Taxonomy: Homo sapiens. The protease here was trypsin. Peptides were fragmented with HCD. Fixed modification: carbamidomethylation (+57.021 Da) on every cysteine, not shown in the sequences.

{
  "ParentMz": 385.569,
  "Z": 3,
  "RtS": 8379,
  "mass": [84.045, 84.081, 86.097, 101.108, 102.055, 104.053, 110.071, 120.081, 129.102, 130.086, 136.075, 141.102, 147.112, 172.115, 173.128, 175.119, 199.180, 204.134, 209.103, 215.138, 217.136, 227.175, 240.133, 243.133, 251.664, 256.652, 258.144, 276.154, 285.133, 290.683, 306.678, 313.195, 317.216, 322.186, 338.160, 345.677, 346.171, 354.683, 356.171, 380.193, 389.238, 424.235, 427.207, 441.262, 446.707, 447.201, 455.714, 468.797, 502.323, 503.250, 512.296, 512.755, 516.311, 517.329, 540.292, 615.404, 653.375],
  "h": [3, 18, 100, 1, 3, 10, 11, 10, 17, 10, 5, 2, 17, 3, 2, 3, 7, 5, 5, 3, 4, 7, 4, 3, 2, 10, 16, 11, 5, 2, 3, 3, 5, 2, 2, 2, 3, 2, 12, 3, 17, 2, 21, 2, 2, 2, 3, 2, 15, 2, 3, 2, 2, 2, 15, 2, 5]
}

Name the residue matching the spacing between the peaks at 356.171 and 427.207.
The interval measures 71.036 and matches alanine (A), residue mass 71.037.

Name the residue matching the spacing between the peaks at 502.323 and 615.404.
The match is leucine or isoleucine (L/I): gap 113.081, residue mass 113.084.

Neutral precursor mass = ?
The expression (m/z − 1.00728) × 3 evaluates to 1153.685 Da.

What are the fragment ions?
* 84.045 = E-H2O immonium
* 84.081 = K-NH3 immonium
* 86.097 = L/I immonium
* 101.108 = K immonium
* 102.055 = E immonium
* 110.071 = H immonium
* 120.081 = F immonium
* 129.102 = y1-H2O+
* 130.086 = y1-NH3+
* 147.112 = y1+
* 199.180 = internal II-CO
* 209.103 = internal HA
* 215.138 = internal LE-CO
* 227.175 = internal II
* 243.133 = internal LE
* 251.664 = y4++
* 258.144 = y2-H2O+
* 276.154 = y2+
* 285.133 = internal FH
* 322.186 = internal HAI
* 338.160 = b3-H2O+
* 356.171 = b3+
* 389.238 = y3+
* 427.207 = b4+
* 468.797 = y8++
* 502.323 = y4+
* 512.296 = a5+
* 540.292 = b5+
* 615.404 = y5+
* 653.375 = b6+

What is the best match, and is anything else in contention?
AFHAIILLEK [very strong]

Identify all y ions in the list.
y1, y2, y3, y4, y5 and y8.

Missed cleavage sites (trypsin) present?
None present.